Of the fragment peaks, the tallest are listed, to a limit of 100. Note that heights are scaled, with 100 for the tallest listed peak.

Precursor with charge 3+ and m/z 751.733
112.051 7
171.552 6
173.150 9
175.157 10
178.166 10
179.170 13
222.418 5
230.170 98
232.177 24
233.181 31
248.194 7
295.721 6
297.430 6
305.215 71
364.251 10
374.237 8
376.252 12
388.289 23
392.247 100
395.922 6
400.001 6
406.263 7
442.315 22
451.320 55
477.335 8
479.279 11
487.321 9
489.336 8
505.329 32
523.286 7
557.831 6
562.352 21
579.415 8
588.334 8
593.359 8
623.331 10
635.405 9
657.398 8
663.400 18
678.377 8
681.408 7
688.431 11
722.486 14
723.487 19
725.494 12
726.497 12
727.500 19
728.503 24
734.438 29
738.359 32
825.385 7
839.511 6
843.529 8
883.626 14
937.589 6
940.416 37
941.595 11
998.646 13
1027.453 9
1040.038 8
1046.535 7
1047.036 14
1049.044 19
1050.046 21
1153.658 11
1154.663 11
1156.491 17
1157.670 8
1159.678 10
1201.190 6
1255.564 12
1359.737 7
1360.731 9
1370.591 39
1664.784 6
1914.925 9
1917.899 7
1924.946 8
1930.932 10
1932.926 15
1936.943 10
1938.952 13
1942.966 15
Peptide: [+304.2071]-SSGSDSDSEVDK[+304.2071]K[+304.2071]
Probability correct: 0.99
Molecular formula: C75[13C]21H160N18[15N]6O36 | Monoisotopic mass: 2252.1954 Da | Matched intensity: 35% | Cleavages seen: 11 of 12 | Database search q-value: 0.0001 | Cleavage: one end was not made by the enzyme | Order not fixed by the main ion series: G3-S4
Assigned peaks:
y1: 451.320
y2: 883.626
y2++: 442.315
y3: 998.646
y6++: 657.398
b1: 392.247
b2: 479.279
b4: 623.331
b5: 738.359
b6: 825.385
b7: 940.416
b8: 1027.453
b9: 1156.491
b10: 1255.564
b11: 1370.591
a1: 364.251
tag ion: 305.215

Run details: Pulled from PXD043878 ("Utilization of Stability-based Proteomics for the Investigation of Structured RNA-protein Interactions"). This one is from Homo sapiens. Conditions of this sample: strain: LNCaP; material: nuclear lysate. Digested with trypsin. How were the spectra acquired? On Orbitrap Exploris 480, using HCD.